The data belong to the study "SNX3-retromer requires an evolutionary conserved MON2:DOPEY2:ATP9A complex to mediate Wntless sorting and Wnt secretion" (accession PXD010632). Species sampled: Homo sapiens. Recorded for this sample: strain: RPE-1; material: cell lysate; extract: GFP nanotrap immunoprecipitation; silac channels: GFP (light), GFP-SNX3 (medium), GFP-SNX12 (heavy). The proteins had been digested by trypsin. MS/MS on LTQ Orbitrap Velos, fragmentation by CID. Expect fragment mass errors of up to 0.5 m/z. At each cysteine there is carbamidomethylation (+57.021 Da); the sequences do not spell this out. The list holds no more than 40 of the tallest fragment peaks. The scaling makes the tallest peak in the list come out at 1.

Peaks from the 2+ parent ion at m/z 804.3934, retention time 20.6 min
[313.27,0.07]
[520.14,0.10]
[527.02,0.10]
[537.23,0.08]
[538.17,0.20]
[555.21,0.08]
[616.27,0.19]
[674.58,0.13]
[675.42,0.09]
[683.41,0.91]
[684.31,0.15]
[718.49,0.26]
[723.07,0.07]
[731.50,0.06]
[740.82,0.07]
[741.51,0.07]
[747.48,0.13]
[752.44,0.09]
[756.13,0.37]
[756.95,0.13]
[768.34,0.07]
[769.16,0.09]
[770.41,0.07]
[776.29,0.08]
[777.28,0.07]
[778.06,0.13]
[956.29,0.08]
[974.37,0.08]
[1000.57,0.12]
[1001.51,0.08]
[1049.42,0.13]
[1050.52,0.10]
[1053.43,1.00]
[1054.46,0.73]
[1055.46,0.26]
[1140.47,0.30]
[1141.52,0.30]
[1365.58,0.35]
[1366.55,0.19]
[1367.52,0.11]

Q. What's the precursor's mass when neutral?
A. Mass (neutral) 1606.772 Da, computed as (m/z − 1.00728) × 2.

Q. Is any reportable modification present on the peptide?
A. Yes, the peptide bears a heavy SILAC label on K15.

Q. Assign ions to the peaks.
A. y6+ at 616.27, y9+ at 956.29, y10+ at 1053.43, y11+ at 1140.47, y13+ at 1365.58, y13++ at 683.41, y14++ at 740.82, b5+ at 555.21, b13+ at 1366.55, b5-H2O+ at 537.23, b5-NH3+ at 538.17, b9-H2O+ at 974.37, y10+ isotope at 1054.46, b13+ isotope at 1367.52

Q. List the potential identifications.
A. QNPQSPPQDSSVTSK[+8.0142] - near certain

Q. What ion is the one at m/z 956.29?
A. m/z 956.29 is y9+: the last 9 residues (PQDSSVTSK), charge 1+.

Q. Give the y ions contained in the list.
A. y6, y9, y10, y11, y13 and y14.

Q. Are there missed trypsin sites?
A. Zero.